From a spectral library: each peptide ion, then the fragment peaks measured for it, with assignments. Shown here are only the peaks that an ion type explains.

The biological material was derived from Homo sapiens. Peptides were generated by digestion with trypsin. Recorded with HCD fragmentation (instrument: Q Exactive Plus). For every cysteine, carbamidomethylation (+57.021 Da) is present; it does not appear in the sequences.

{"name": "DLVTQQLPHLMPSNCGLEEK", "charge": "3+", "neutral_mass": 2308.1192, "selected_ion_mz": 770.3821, "peaks": [[101.0713,8,"immonium Q"],[104.0534,3,"immonium M"],[110.0716,10,"immonium H"],[129.1023,10,"y1-H2O"],[130.0864,3,"y1-NH3"],[147.1130,7,"y1"],[201.1233,100,"a2"],[212.1036,2,"TQ-H2O internal"],[214.1559,3,"QL-CO internal"],[215.1389,2,"LE-CO internal"],[229.1182,69,"b2"],[230.1133,11,"TQ internal"],[235.1194,14,"PH internal"],[242.1499,3,"QL internal"],[243.1335,4,"LE internal"],[251.1499,3,"HL internal"],[257.1239,4,"QQ internal"],[258.1451,5,"y2-H2O"],[276.1555,5,"y2"],[328.1862,8,"b3"],[348.2039,6,"LPH internal"],[358.1723,15,"TQQ internal"],[370.2086,1,"QQL internal"],[387.1879,4,"y3-H2O"],[405.2002,3,"y3"],[411.2222,2,"b4-H2O"],[429.2351,4,"b4"],[457.2398,2,"VTQQ internal"],[471.2537,4,"TQQL internal"],[479.2429,5,"PHLM internal"],[517.2339,3,"y9++"],[685.3476,2,"b6"],[707.8307,6,"y12++"],[756.3498,16,"y13++"],[812.8962,5,"y14++"],[849.3777,1,"y7"],[867.9199,3,"b15++"],[868.4012,7,"y15-NH3++"],[876.9270,4,"y15++"],[931.9417,3,"y16-H2O++"],[932.4417,11,"y16-NH3++"],[936.4146,1,"y8"],[982.9588,2,"y17-NH3++"],[991.4742,21,"y17++"],[1015.4569,1,"y9-H2O"],[1032.5002,3,"y18-NH3++"],[1033.4607,38,"y9"],[1041.0087,7,"y18++"],[1164.5032,18,"y10"],[1277.5905,7,"y11"],[1414.6427,2,"y12"],[1511.6976,23,"y13"]]}
Probability correct: 99%

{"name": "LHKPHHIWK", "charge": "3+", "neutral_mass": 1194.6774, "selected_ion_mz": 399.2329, "peaks": [[110.0718,100,"immonium H"],[129.1025,94,"y1-H2O"],[130.0866,34,"y1-NH3"],[147.1130,37,"y1"],[159.0917,18,"immonium W"],[223.1546,18,"a2"],[226.1553,6,"KP internal"],[235.1189,5,"PH internal"],[251.1508,37,"b2"],[266.1602,8,"HK internal"],[292.1699,8,"y4++"],[333.1909,18,"y2"],[361.5366,25,"y8+++"],[372.1790,5,"PHH internal"],[375.7083,9,"b6++"],[409.2278,6,"y6++"],[473.2755,6,"y7++"],[583.3300,5,"y4"],[613.3499,7,"b5"],[817.4372,19,"y6"]]}
Probability correct: 99%